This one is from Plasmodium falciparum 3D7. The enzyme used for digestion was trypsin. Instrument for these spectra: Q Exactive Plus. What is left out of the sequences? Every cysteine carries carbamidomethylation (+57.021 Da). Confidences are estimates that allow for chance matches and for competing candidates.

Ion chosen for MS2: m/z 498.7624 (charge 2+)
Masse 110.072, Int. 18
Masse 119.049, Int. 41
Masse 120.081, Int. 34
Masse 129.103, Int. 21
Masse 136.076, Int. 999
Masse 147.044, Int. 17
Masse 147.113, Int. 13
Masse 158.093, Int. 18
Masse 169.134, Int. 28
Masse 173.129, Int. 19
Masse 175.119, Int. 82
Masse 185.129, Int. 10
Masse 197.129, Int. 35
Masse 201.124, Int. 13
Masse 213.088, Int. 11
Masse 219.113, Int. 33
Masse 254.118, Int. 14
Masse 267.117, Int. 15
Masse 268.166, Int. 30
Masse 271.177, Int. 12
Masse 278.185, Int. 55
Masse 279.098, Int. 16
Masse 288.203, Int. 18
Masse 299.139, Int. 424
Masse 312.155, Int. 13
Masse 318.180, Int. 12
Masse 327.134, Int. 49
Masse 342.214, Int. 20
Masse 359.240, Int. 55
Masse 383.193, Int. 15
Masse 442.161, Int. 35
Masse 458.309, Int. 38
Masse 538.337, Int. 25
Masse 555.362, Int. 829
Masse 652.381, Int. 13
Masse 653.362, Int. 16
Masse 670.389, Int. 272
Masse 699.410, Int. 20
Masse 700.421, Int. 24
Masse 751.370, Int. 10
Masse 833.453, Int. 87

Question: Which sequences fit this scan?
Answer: YYDPVALR [high, 99%]

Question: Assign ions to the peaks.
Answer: 175.119 is y1, 288.203 is y2, 359.240 is y3, 458.309 is y4, 555.362 is y5, 278.185 is y5^2+, 670.389 is y6, 833.453 is y7, 327.134 is b2, 442.161 is b3, 158.093 is y1-NH3, 271.177 is y2-NH3, 342.214 is y3-NH3, 538.337 is y5-NH3, 652.381 is y6-H2O, 653.362 is y6-NH3, 299.139 is a2, 169.134 is int(PV-CO), 185.129 is int(AL), 197.129 is int(PV), 213.088 is int(DP), 268.166 is int(PVA), 279.098 is int(YD), 312.155 is int(DPV), 383.193 is int(DPVA), 136.076 is imm Y

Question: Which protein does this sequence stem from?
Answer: ATP synthase-associated protein, putative (PF3D7_0825400, C0H4X8), residues 100 to 107.

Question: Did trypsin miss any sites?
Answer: No.

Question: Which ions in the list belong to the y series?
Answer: y1, y2, y3, y4, y5, y6 and y7.

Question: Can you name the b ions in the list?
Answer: b2 and b3.